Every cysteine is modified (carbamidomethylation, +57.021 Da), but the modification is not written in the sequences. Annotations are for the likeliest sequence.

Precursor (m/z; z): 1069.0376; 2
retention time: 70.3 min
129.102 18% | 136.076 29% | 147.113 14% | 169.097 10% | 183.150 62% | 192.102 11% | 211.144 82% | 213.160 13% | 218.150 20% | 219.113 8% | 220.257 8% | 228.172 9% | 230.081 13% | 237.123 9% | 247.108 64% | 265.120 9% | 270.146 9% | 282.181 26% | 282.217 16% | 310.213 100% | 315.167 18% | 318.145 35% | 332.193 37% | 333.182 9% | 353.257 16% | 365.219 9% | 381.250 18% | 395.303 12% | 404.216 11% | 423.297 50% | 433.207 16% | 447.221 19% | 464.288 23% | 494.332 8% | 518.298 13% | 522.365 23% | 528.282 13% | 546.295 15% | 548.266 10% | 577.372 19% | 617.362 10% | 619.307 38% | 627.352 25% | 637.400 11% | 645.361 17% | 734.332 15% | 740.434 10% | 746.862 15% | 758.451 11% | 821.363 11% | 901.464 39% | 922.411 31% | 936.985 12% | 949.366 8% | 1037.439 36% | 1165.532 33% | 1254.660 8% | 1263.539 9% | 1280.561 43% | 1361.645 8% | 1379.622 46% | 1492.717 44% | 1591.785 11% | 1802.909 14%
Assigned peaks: 147.11 = y1 +K, 218.15 = y2 +A, 332.19 = y3 +N, 447.22 = y4 +D, 548.27 = y5 +T, 619.31 = y6 +A, 734.33 = y7 +D, 821.36 = y8 +S, 922.41 = y9 +T, 1037.44 = y10 +D, 1165.53 = y11 +K, 1280.56 = y12 +D, 1379.62 = y13 +V, 1492.72 = y14 +L, 746.86 = y14^2, 1591.79 = y15 +V, 901.46 = y17^2 +PL, 936.99 = y18^2 +A, 265.12 = b2 +YT, 433.21 = b4 +AP, 546.30 = b5 +L, 645.36 = b6 +V, 758.45 = b7 +L, 129.10 = y1-H2O, 315.17 = y3-NH3, 1263.54 = y12-NH3, 247.11 = b2-H2O, 318.15 = b3-H2O, 528.28 = b5-H2O, 627.35 = b6-H2O, 740.43 = b7-H2O, 237.12 = a2, 518.30 = a5, 617.36 = a6, 169.10 = AP internal, 183.15 = PL-CO internal, 211.14 = PL internal, 213.16 = LV internal, 270.15 = TAP internal, 282.18 = APL internal, 310.21 = PLV internal, 381.25 = APLV internal, 423.30 = PLVL internal, 522.37 = PLVLV internal, 136.08 = Y immonium
ID: YTAPLVLVDKDTSDATDNAK
P(correct): 99%
Mods: none | Precursor mass error: +0.9 ppm | Bonds covered: 18 of 19 | Observed mass: 2136.061 Da

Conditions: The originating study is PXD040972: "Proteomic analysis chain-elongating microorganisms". Recorded for this sample: organism: Clostridium kluyveri-dominated enrichment culture; material: cell pellet; medium: mineral medium. The enzyme used for digestion was trypsin. The peptide ions were fragmented by HCD; the mass spectrometer was Q Exactive.